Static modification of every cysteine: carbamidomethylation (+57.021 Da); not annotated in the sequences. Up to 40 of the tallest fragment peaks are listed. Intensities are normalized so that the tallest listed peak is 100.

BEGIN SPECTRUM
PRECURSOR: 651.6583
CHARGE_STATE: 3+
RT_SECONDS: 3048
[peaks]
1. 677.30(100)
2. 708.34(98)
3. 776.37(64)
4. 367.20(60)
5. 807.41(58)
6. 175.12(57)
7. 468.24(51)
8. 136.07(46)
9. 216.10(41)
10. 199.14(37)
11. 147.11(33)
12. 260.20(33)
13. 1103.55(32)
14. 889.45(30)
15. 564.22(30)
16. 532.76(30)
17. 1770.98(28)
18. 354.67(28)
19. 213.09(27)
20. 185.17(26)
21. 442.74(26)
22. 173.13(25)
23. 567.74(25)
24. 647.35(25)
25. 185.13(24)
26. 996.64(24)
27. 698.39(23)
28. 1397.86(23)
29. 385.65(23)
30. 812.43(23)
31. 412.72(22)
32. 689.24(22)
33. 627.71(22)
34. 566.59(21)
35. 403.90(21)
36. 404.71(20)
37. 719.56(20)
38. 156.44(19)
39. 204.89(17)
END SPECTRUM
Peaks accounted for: 175.12 [y1+], 354.67 [b6++], 468.24 [b8++], 532.76 [b9++], 564.22 [y4+], 677.30 [y5+], 708.34 [b6+], 776.37 [y6+], 807.41 [b7+], 889.45 [y7+]
Peptide: HRSPTEVQELVLDNCR
Estimated probability: 0.99
Mods: only the fixed ones
Formula: C80H133N27O28S
Calculated mass: 1951.9534 Da
Mass error: -0.2 ppm
Protein: Acidic leucine-rich nuclear phosphoprotein 32 family member (LOC127359619, A0A8C4E3Q3)
Protein positions: 13-28
Protein's organism: Dicentrarchus labrax
Residues whose order the peaks leave open: H1-E6, D13-C15

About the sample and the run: Organism: Dicentrarchus labrax. Sample conditions: material: liver; time: 85 days of feeding. Peptides were produced with trypsin as the protease. The instrument was Q Exactive.